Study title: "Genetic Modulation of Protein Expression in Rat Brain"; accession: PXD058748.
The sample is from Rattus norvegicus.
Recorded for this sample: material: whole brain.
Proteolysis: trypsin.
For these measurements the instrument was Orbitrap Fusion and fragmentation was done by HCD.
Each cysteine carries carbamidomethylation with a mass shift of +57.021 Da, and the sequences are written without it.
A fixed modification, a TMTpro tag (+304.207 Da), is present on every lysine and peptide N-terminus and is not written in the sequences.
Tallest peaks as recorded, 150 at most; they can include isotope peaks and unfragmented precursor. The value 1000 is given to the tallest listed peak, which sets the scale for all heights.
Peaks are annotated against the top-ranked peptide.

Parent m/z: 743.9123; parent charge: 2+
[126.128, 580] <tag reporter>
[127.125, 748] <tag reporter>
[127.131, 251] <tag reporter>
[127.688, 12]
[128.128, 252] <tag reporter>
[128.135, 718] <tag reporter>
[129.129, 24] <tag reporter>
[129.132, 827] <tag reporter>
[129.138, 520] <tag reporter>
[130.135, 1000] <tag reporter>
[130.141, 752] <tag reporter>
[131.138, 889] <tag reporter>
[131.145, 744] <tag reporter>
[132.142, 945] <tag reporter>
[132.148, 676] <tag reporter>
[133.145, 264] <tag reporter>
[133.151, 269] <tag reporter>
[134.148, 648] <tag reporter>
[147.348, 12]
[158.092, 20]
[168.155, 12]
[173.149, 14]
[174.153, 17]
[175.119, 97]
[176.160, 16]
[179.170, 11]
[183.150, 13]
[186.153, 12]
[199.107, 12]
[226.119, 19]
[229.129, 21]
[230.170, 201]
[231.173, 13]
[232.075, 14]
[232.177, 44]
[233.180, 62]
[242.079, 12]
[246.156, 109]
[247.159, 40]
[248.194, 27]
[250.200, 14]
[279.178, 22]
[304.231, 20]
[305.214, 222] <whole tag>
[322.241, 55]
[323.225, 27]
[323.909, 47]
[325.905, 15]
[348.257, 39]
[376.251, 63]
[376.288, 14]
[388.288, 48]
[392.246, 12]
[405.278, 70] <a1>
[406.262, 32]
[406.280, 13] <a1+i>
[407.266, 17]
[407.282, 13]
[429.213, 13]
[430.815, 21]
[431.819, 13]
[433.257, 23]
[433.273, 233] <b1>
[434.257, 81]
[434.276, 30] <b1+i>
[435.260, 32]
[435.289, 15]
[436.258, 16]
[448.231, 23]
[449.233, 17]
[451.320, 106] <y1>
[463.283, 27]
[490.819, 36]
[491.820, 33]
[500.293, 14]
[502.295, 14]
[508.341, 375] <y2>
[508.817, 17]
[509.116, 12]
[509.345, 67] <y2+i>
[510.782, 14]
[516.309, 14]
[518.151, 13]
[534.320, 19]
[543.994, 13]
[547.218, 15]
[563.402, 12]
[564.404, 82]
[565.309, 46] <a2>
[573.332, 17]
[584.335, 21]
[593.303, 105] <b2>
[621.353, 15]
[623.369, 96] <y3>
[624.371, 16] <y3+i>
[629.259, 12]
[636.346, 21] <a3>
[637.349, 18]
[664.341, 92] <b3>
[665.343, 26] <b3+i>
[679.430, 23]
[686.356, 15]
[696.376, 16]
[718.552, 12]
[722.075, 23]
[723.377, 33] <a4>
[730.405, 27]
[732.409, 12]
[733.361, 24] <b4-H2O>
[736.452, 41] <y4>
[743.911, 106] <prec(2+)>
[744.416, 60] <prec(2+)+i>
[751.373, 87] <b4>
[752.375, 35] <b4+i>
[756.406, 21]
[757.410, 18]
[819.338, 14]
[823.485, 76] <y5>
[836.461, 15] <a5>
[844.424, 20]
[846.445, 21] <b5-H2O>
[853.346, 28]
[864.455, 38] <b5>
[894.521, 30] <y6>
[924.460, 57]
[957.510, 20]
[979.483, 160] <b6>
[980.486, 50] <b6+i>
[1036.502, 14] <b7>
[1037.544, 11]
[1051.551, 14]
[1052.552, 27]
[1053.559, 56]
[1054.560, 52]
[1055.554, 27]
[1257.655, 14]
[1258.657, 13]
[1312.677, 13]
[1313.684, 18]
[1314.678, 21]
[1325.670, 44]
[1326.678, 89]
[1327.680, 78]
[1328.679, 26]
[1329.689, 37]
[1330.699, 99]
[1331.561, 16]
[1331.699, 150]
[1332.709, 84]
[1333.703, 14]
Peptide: QCASLDGK, almost certain, 99%
Modified residues: only the fixed ones | Elemental formula: C50[13C]14H109N13[15N]4O20S | Monoisotopic mass: 1485.8107 Da | Mass error: -0.4 ppm | Matched intensity: 80% | Bond coverage: 7 of 7 | Protein's organism: Rattus norvegicus | Measured neutral mass: 1485.810 Da